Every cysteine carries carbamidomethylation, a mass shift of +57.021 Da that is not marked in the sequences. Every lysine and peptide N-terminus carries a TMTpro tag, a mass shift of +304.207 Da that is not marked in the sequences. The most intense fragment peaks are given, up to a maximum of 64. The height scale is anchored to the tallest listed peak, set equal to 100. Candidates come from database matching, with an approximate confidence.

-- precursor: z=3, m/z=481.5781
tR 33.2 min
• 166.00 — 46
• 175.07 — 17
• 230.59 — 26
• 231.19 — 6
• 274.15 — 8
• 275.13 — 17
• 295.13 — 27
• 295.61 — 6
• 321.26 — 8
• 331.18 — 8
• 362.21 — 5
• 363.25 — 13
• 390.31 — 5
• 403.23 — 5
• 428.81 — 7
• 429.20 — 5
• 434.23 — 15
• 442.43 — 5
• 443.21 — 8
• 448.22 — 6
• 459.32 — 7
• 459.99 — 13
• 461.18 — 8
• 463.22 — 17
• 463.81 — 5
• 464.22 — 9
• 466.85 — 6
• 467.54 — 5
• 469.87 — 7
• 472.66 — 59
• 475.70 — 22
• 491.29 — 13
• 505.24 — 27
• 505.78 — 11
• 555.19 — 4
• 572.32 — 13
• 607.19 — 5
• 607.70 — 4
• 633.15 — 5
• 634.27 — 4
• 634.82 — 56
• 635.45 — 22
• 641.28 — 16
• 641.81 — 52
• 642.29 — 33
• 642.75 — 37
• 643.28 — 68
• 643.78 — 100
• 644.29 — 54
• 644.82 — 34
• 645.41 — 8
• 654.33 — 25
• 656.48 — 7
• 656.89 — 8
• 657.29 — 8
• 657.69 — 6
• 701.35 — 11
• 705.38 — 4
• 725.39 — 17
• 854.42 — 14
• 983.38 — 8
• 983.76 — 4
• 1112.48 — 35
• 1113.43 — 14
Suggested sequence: EGYAEEERR
Confidence: very high, 99%
Lower-ranked matches: nothing close
Mods: only the fixed ones
Elemental formula: C54[13C]7H96N16[15N]2O22
Matched intensity: 37%
Bonds covered: 8 of 8
From protein: Mannose-6-phosphate isomerase (KY5_3190c, A0A291Q9G4)
Observed mass: 1441.712 Da
Peak identities: y1 175.07, y2 331.18, y2++ 166.00, y3++ 230.59, y4++ 295.13, y8++ 505.24, b1 434.23, b2 491.29, b3 654.33, b4 725.39, b4++ 363.25, b5 854.42, b6 983.38, b7 1112.48, b8++ 634.82, y3-NH3 443.21, y5-NH3 701.35, a2 463.22, p-H2O+++ 475.70, b7 iso1 1113.43

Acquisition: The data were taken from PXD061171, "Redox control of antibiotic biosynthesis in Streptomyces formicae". Organism(s): Streptomyces formicae. Sample conditions: material: whole-cell biomass; medium: SFM agar; time: 5 days growth. Protease for the digest: trypsin. MS/MS on Orbitrap Eclipse, fragmentation by CID. Fragment masses are of low resolution, good to about 0.5 m/z.